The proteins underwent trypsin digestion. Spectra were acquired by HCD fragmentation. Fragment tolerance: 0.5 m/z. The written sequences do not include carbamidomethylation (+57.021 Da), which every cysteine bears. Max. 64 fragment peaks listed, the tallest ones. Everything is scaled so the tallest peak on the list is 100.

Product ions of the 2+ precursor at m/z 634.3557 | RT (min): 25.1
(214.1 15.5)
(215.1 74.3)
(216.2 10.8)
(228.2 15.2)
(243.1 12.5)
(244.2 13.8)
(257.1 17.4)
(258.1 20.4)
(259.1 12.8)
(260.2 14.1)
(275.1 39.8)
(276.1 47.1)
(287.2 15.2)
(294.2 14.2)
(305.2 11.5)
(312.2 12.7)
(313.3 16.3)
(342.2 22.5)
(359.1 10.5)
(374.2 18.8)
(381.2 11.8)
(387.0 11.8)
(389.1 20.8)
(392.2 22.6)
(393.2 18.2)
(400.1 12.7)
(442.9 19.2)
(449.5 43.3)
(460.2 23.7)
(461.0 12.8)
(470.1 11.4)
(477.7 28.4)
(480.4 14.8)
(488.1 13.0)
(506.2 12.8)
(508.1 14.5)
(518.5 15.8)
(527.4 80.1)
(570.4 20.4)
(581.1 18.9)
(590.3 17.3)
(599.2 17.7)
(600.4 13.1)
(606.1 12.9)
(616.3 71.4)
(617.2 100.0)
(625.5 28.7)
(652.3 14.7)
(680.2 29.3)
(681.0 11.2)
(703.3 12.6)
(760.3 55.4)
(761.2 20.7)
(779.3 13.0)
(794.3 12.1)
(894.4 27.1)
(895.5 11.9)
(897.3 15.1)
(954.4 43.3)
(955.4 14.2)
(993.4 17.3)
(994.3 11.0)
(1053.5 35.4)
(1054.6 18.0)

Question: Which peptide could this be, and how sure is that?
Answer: TIVGHGAEEVKK, very high, 99%

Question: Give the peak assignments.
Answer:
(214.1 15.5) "?"
(215.1 74.3) "b2"
(216.2 10.8) "?"
(228.2 15.2) "?"
(243.1 12.5) "?"
(244.2 13.8) "?"
(257.1 17.4) "y2-H2O"
(258.1 20.4) "y2-NH3"
(259.1 12.8) "?"
(260.2 14.1) "?"
(275.1 39.8) "y2"
(276.1 47.1) "?"
(287.2 15.2) "?"
(294.2 14.2) "?"
(305.2 11.5) "?"
(312.2 12.7) "?"
(313.3 16.3) "?"
(342.2 22.5) "?"
(359.1 10.5) "?"
(374.2 18.8) "y3"
(381.2 11.8) "?"
(387.0 11.8) "?"
(389.1 20.8) "?"
(392.2 22.6) "?"
(393.2 18.2) "?"
(400.1 12.7) "?"
(442.9 19.2) "?"
(449.5 43.3) "y8 2+"
(460.2 23.7) "?"
(461.0 12.8) "?"
(470.1 11.4) "?"
(477.7 28.4) "y9 2+"
(480.4 14.8) "?"
(488.1 13.0) "?"
(506.2 12.8) "?"
(508.1 14.5) "b5"
(518.5 15.8) "?"
(527.4 80.1) "y10 2+"
(570.4 20.4) "?"
(581.1 18.9) "?"
(590.3 17.3) "?"
(599.2 17.7) "?"
(600.4 13.1) "?"
(606.1 12.9) "?"
(616.3 71.4) "?"
(617.2 100.0) "?"
(625.5 28.7) "parent-H2O 2+"
(652.3 14.7) "?"
(680.2 29.3) "?"
(681.0 11.2) "?"
(703.3 12.6) "y6"
(760.3 55.4) "y7"
(761.2 20.7) "y7 M+1"
(779.3 13.0) "?"
(794.3 12.1) "?"
(894.4 27.1) "b9"
(895.5 11.9) "b9 M+1"
(897.3 15.1) "y8"
(954.4 43.3) "y9"
(955.4 14.2) "y9 M+1"
(993.4 17.3) "b10"
(994.3 11.0) "b10 M+1"
(1053.5 35.4) "y10"
(1054.6 18.0) "y10 M+1"

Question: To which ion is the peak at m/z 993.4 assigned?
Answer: m/z: 993.4 | Ion: b10 | Description: the first 10 residues (TIVGHGAEEV), charge 1+

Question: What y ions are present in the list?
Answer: y2, y3, y6, y7, y8, y9 and y10.

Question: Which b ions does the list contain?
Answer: b2, b5, b9 and b10.